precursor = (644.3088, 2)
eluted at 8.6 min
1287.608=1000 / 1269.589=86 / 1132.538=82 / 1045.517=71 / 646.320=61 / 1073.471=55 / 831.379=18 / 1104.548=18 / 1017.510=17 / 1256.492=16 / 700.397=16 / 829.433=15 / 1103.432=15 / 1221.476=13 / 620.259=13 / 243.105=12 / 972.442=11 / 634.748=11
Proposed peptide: TITIRDESESH
Estimated confidence: confident, 99%
Formula: C52H86N16O22 | Monoisotopic mass: 1286.6103 Da | Precursor error: -5.6 ppm | Share of listed intensity explained: 85% | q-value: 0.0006 | Order taken from the database: T1-I2, I4-D6, S8-E9
Annotation:
243.11 → y2
700.40 → b6
829.43 → b7
972.44 → y8
1017.51 → a9
1045.52 → b9
1073.47 → y9
1104.55 → a10
1132.54 → b10
1287.61 → prec

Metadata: The digestion used trypsin. What were the spectra measured on? timsTOF Pro.